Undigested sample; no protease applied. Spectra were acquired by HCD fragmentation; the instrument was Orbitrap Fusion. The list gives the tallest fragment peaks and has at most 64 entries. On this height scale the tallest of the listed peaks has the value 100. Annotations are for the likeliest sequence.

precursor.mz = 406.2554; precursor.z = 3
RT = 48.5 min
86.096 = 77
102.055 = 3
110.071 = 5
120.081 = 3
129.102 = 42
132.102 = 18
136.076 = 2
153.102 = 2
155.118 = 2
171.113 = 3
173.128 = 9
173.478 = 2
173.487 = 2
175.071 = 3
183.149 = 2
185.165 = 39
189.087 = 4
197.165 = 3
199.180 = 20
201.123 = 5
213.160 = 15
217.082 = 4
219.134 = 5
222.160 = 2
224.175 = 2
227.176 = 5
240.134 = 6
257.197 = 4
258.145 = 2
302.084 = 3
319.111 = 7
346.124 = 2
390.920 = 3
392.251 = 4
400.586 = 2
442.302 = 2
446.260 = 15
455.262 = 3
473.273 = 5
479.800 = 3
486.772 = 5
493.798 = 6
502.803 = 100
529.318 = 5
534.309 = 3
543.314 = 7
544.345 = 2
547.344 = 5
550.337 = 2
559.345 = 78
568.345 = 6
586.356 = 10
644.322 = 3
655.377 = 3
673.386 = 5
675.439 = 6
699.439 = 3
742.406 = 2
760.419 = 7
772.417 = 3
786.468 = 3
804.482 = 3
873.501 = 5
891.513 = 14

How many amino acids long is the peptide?
Residues: 11.

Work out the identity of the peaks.
L/I immonium at 86.10, E immonium at 102.06, y1 at 132.10, int(SS) at 175.07, a2 at 185.17, int(SE-CO) at 189.09, int(LL-CO) at 199.18, y2-H2O at 201.12, b2 at 213.16, int(SE) at 217.08, y2 at 219.13, int(LL) at 227.18, int(EK-H2O) at 240.13, int(KK) at 257.20, int(EK) at 258.15, y8++ at 446.26, int(SEKK) at 473.27, y9-H2O++ at 493.80, y9++ at 502.80, y5 at 547.34, y10-H2O++ at 550.34, y10++ at 559.35, y6 at 675.44, y7-H2O at 786.47, y7 at 804.48, y8-H2O at 873.50, y8 at 891.51

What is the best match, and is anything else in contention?
1. VLLSEKKISSI	very strong, 99%

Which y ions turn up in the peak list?
y1, y2, y5, y6, y7, y8, y9 and y10.